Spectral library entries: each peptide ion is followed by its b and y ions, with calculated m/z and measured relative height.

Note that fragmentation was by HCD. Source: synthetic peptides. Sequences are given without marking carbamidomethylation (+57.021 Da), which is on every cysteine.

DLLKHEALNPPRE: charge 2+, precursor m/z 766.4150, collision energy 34
148.060  13 y1
229.118  74 b2
304.162  6 y2
401.214  13 y3
498.267  100 y4
531.770  29 y9^2
595.817  8 y10^2
612.310  31 y5
725.394  26 y6
736.399  8 b6

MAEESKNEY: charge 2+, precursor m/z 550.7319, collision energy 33
182.081  39 y1
203.085  100 b2
332.127  30 b3
425.167  10 y3
461.170  6 b4
548.202  3 b5
553.262  27 y4
640.294  53 y5
676.297  4 b6
769.336  33 y6
790.340  11 b7
898.379  52 y7
919.383  12 b8
969.416  54 y8

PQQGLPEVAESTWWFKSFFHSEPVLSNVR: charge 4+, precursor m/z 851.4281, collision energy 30
159.092  52 immonium W
175.119  18 y1
226.119  77 b2
354.177  34 b3
388.230  4 y3
392.737  12 y7^2
411.199  18 b4
475.262  11 y4
524.283  48 b5
569.304  11 y10^2
588.346  14 y5
621.336  6 b6
642.838  5 y11^2
716.373  6 y12^2
750.378  29 b7
759.889  13 y13^2
784.468  100 y7
823.936  27 y14^2
828.410  7 y20^3
849.446  12 b8
885.111  5 y22^3
897.470  23 y15^2
913.510  26 y8
920.484  8 b9
928.126  7 y23^3
960.477  23 y24^3
990.510  38 y16^2
1000.542  50 y9
1049.526  14 b10
1083.550  20 y17^2
1133.552  5 b19^2
1134.073  13 y18^2
1137.601  22 y10
1177.589  19 y19^2
1237.606  5 b12
1242.111  7 y20^2
1277.629  18 y21^2
1284.670  12 y11
1327.164  5 y22^2
1391.685  5 y23^2
1431.738  6 y12
1440.211  7 y24^2
1518.770  11 y13

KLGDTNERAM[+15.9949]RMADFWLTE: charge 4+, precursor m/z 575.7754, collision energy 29
148.060  100 y1
242.186  6 b2
249.108  61 y2
414.235  3 b4
535.921  7 b14^3
548.271  3 y4
566.774  7 b10^2
584.943  19 b15^3
646.970  58 b16^3
684.664  40 b17^3
718.347  13 b18^3
803.377  9 b14^2
876.911  16 b15^2
969.951  34 b16^2
1026.493  6 b17^2

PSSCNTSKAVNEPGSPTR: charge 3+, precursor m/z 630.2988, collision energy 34
175.119  3 y1
185.092  13 b2
272.124  2 b3
307.666  20 y6^2
373.219  9 y3
432.155  2 b4
460.251  3 y4
467.208  12 b9^2
516.743  5 b10^2
517.273  14 y5
546.198  3 b5
573.764  2 b11^2
578.309  2 y11^2
614.326  100 y6
638.285  5 b12^2
647.245  3 b6
672.349  3 y13^2
729.371  7 y14^2
734.277  3 b7
743.368  13 y7
809.386  5 y15^2
852.902  20 y16^2
857.411  32 y8
862.372  3 b8
896.418  25 y17^2
933.409  5 b9
956.480  12 y9
1027.517  14 y10
1032.478  3 b10
1155.612  3 y11
1242.644  3 y12
1275.563  3 b12

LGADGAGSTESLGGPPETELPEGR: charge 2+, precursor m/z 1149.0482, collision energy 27
171.113  1 b2
175.119  4 y1
232.140  15 y2
242.150  1 b3
357.177  5 b4
361.183  3 y3
414.198  3 b5
458.236  100 y4
485.235  7 b6
542.257  3 b7
571.320  24 y5
629.289  4 b8
700.362  8 y6
719.862  1 y14^2
730.337  3 b9
784.384  1 y15^2
801.410  15 y7
859.379  8 b10
878.423  1 y17^2
906.934  2 y18^2
930.453  3 y8
942.453  2 y19^2
946.411  7 b11
970.963  8 y20^2
1027.505  10 y9
1059.495  11 b12
1063.995  2 y22^2
1092.506  1 y23^2
1116.517  7 b13
1124.558  48 y10
1173.538  11 b14
1181.580  27 y11
1238.601  60 y12
1270.591  1 b15
1351.685  12 y13
1438.717  16 y14
1496.686  2 b17
1567.760  6 y15
1597.734  1 b18
1668.807  6 y16
1726.777  3 b19
1755.840  3 y17
1812.861  7 y18
1839.861  8 b20
1883.898  1 y19
1940.920  1 y20

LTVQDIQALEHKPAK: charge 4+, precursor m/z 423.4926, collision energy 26
147.113  12 y1
215.139  24 b2
218.150  5 y2
274.833  1 y7^3
290.682  9 y5^2
298.512  1 y8^3
314.207  3 b3
315.203  43 y3
341.198  2 y9^3
355.203  7 y6^2
378.893  2 y10^3
411.745  23 y7^2
417.235  1 y11^3
442.266  15 b4
443.298  14 y4
447.264  100 y8^2
459.921  1 y12^3
492.944  4 y13^3
511.293  72 y9^2
526.626  1 y14^3
557.293  83 b5
567.835  12 y10^2
580.357  20 y5
625.349  28 y11^2
670.377  5 b6
689.378  27 y12^2
709.399  17 y6
738.912  1 y13^2
798.436  1 b7
822.483  11 y7
893.520  6 y8
1021.579  1 y9

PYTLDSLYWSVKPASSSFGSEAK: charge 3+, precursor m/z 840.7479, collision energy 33
147.113  20 y1
159.090  26 immonium W
218.150  22 y2
261.123  44 b2
362.171  27 b3
475.255  6 b4
491.246  15 y5
534.254  12 y11^2
590.282  16 b5
598.301  7 y12^2
638.314  8 y6
647.836  5 y13^2
677.314  9 b6
725.346  12 y7
784.391  11 y15^2
790.398  11 b7
812.378  13 y8
865.923  9 y16^2
899.411  15 y9
922.465  12 y17^2
953.461  10 b8
965.981  12 y18^2
1023.494  13 y19^2
1067.500  100 y11
1080.036  8 y20^2
1087.526  8 b20^2
1130.560  21 y21^2
1195.595  22 y12
1294.664  13 y13
1381.696  14 y14
1567.775  8 y15

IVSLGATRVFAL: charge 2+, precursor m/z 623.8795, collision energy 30
132.102  11 y1
203.139  12 y2
213.160  50 b2
300.192  24 b3
399.745  3 b8^2
413.276  2 b4
474.287  3 y9^2
558.332  2 b11^2
605.377  3 y5
706.425  12 y6
777.462  12 y7
798.483  4 b8
834.483  72 y8
897.552  6 b9
947.567  14 y9
1034.599  100 y10
1044.620  5 b10
1115.657  3 b11
1133.668  6 y11

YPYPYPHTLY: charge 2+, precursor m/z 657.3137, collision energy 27
182.081  11 y1
261.123  100 b2
295.165  12 y2
396.213  3 y3
397.198  1 y6^2
424.187  41 b3
445.724  21 y7^2
459.711  25 b7^2
510.235  59 b8^2
521.239  6 b4
527.256  23 y8^2
533.272  7 y4
566.777  26 b9^2
575.782  35 y9^2
630.325  55 y5
684.303  8 b5
781.356  4 b6
793.388  9 y6
890.441  99 y7
918.414  15 b7
1019.462  8 b8
1053.504  38 y8
1132.546  3 b9
1150.557  8 y9

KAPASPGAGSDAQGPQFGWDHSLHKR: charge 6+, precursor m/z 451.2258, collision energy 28
175.119  21 y1
200.139  11 b2
214.134  4 y5^3
220.640  2 y3^2
228.134  2 b5^2
259.821  1 y6^3
276.661  2 b6^2
297.192  2 b3
303.214  9 y2
305.171  6 b7^2
320.698  6 y5^2
340.690  5 b8^2
360.190  3 y8^3
368.229  30 b4
369.201  7 b9^2
379.197  8 y9^3
389.228  38 y6^2
412.717  5 b10^2
428.220  12 y10^3
440.273  13 y3
446.741  20 y7^2
455.261  48 b5
470.230  16 b11^2
470.906  2 y11^3
503.257  69 y12^3
505.749  8 b12^2
522.264  31 y13^3
539.781  17 y8^2
553.357  10 y4
564.950  3 y14^3
568.291  100 y9^2
598.289  1 b14^2
609.336  22 b7
640.389  21 y5
641.826  94 y10^2
680.373  9 b8
705.855  18 y11^2
737.394  8 b9
754.381  12 y12^2
777.448  13 y6
782.892  18 y13^2
824.426  2 b10
892.475  6 y7
939.453  8 b11
1078.554  1 y8
1135.576  3 y9
1282.644  1 y10

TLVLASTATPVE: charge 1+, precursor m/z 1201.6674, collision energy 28
148.060  1 y1
215.139  19 b2
247.129  5 y2
314.207  58 b3
344.182  100 y3
427.292  33 b4
445.229  53 y4
498.329  61 b5
585.361  25 b6
617.314  6 y6
686.408  16 b7
704.346  10 y7
757.445  29 b8
775.383  8 y8
858.493  49 b9
888.467  7 y9
955.546  3 b10
1054.614  4 b11

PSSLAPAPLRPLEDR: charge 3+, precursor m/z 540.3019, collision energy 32
175.119  18 y1
185.092  16 b2
272.124  9 b3
290.146  13 y2
385.208  4 b4
498.285  7 y8^2
533.804  4 y9^2
582.330  93 y10^2
617.849  52 y11^2
629.325  5 y5
674.391  16 y12^2
717.907  83 y13^2
722.893  3 b14^2
761.423  100 y14^2